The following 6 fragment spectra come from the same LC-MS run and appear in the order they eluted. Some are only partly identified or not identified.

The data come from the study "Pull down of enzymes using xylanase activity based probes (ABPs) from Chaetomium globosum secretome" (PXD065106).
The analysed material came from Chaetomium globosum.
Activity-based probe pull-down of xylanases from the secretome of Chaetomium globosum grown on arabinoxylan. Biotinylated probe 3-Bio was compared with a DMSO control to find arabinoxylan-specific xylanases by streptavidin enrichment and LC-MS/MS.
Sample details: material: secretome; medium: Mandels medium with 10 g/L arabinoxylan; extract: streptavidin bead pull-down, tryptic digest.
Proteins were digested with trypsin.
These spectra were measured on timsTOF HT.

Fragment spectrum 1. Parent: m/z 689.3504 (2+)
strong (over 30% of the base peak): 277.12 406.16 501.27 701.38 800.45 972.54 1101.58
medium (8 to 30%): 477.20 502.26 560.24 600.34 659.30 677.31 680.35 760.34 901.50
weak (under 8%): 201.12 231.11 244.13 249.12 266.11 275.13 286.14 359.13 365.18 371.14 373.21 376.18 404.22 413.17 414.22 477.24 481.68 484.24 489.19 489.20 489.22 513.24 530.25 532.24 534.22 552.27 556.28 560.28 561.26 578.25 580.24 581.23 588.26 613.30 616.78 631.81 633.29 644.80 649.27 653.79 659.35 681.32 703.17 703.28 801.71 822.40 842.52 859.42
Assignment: FEEATVTVPAGEK
Posterior probability: 99%
Calculated monoisotopic mass: 1376.6824 Da; Source protein: Beta-galactosidase (CHGG_08387, Q2GUG7); Residues the ladder does not order: F1-E2, P9-K13
Annotated peaks:
y5: 501.27
y6: 600.34
y7: 701.38
y8: 800.45
y9: 901.50
y10: 972.54
y11: 1101.58
b2: 277.12
b3: 406.16
b4: 477.20
b5: 578.25
b6: 677.31
y5-NH3: 484.24
b5-H2O: 560.24
b6-H2O: 659.30
b8-H2O: 859.42
a2: 249.12
prec-H2O^2+: 680.35
int. TV: 201.12
int. ATVT: 373.21

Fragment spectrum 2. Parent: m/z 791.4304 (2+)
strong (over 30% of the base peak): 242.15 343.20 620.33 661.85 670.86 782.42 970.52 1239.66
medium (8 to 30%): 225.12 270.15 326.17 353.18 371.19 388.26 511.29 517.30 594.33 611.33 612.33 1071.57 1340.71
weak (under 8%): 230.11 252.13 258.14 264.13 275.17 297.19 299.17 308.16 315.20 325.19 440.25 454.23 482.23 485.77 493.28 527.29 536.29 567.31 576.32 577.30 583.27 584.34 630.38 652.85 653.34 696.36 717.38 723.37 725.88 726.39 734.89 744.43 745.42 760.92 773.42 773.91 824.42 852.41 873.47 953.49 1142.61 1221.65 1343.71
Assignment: LQTPATPENLELQK
Posterior probability: 99%
Calculated monoisotopic mass: 1580.8410 Da; Source protein: Beta-xylanase (CHGG_03680, Q2H7X4); Residues the ladder does not order: Q13-K14
Annotated peaks:
y2: 275.17
y3: 388.26
y4: 517.30
y5: 630.38
y6: 744.43
y7: 873.47
y8: 970.52
y8^2+: 485.77
y9: 1071.57
y9^2+: 536.29
y10: 1142.61
y11: 1239.66
y11^2+: 620.33
y12: 1340.71
y12^2+: 670.86
y13^2+: 734.89
b2: 242.15
b3: 343.20
b4: 440.25
b5: 511.29
b6: 612.33
y2-NH3: 258.14
y8-NH3: 953.49
y9-H2O^2+: 527.29
y11-H2O: 1221.65
y11-H2O^2+: 611.33
y12-H2O^2+: 661.85
y13-H2O^2+: 725.88
b2-NH3: 225.12
b3-H2O: 325.19
b3-NH3: 326.17
b5-H2O: 493.28
b6-H2O: 594.33
a3: 315.20
a6: 584.34
prec-H2O^2+: 782.42
int. QT: 230.11
int. TPA-H2O: 252.13
int. TPA: 270.15
int. ELQ-H2O: 353.18
int. ELQ: 371.19
int. PENL: 454.23
int. PENLE: 583.27
int. PENLEL: 696.36

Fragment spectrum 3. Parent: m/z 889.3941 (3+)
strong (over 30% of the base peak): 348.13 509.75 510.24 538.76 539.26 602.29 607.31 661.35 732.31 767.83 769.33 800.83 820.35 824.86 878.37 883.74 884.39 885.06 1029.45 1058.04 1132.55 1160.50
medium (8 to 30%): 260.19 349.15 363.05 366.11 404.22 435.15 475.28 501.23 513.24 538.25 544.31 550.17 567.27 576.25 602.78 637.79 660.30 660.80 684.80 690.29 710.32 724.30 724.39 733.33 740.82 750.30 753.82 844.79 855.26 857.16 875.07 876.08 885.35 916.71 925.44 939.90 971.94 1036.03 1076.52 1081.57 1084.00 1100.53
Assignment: YKIDDSSGYMSTDAGGPMEDQASLK
Posterior probability: 90%
Calculated monoisotopic mass: 2665.1524 Da; Source protein: Catalase (CHGG_02976, Q2H9X8); Residues the ladder does not order: Y1-Y9, T12-D13, P17-E19, D20-K25
Annotated peaks:
y6: 661.35
y9^2+: 509.75
y10^2+: 538.25
y11: 1132.55
y12^2+: 602.29
y14^2+: 710.32
b9: 1029.45
b10: 1160.50
b13^2+: 732.31
b14^2+: 767.83
b16^2+: 824.86
y9-NH3^2+: 501.23
y10^2+ iso1: 538.76
y10^2+ iso2: 539.26

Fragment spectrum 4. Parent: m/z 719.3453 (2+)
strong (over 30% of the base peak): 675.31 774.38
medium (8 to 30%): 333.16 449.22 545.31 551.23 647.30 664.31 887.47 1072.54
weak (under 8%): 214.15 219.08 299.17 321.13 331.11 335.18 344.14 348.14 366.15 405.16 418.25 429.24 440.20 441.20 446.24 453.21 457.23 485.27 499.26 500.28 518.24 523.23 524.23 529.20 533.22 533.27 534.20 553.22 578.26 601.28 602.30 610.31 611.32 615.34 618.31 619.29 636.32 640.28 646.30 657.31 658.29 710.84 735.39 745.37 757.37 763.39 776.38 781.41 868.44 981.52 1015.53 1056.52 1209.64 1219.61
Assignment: SMFGQLVPENGMK
Posterior probability: 99%
Calculated monoisotopic mass: 1436.6792 Da; Source protein: Beta-xylanase (CHGG_00030, Q2HIC4); Residues the ladder does not order: S1-M2, G11-K13
Annotated peaks:
y3: 335.18
y4: 449.22
y5: 578.26
y6: 675.31
y7: 774.38
y8: 887.47
y9: 1015.53
y10: 1072.54
y11: 1219.61
y11^2+: 610.31
b2: 219.08
b3: 366.15
b5: 551.23
b6: 664.31
b7: 763.39
y6-H2O: 657.31
y6-NH3: 658.29
y9-H2O^2+: 499.26
b3-H2O: 348.14
b4-H2O: 405.16
b5-H2O: 533.22
b5-NH3: 534.20
b6-H2O: 646.30
b7-H2O: 745.37
a6: 636.32
a7: 735.39
prec-NH3^2+: 710.84
int. GQL: 299.17
int. FGQ: 333.16
int. FGQL: 446.24
int. PENGM: 529.20

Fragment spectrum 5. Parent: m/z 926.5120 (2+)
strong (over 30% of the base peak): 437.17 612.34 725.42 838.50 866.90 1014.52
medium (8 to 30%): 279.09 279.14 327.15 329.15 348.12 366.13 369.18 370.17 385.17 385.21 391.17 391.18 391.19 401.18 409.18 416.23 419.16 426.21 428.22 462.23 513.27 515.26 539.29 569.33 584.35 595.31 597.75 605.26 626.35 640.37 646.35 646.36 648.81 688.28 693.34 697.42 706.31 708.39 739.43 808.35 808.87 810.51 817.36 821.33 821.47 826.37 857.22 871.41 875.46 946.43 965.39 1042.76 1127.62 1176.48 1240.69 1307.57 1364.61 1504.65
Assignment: VAVDNILIPTGDIQANAK
Posterior probability: 60%
Annotated peaks:
y10: 1014.52
y12: 1240.69
b4: 385.21
b6: 612.34
b7: 725.42
b8: 838.50
b6-NH3: 595.31
b7-NH3: 708.39
b8-NH3: 821.47
a7: 697.42
a8: 810.51
int. VDN: 329.15

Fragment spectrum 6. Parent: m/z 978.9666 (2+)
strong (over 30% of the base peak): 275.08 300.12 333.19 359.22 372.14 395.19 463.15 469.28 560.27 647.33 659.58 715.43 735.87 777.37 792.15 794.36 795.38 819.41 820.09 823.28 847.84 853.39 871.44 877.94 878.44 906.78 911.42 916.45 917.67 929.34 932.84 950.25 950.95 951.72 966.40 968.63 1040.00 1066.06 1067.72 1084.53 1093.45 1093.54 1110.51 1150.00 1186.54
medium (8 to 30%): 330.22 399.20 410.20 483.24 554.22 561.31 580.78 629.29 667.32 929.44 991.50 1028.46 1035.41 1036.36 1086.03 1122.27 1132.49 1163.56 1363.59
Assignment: SDPLFSFGDATATSDLNAK
Posterior probability: 90%
Calculated monoisotopic mass: 1955.9113 Da; Source protein: FAD-binding PCMH-type domain-containing protein (CHGG_04939, Q2GZV7); Residues the ladder does not order: S1-D2, L4-F5, S6-F7, G8-D9, A10-T11, A12-T13, S14-K19
Annotated peaks:
y6: 647.33
y8: 819.41
y10: 991.50
y12: 1163.56
y17^2+: 877.94
b3: 300.12
b5: 560.27
b7: 794.36
b9: 966.40
b4-H2O: 395.19
b6-H2O: 629.29
y17^2+ iso1: 878.44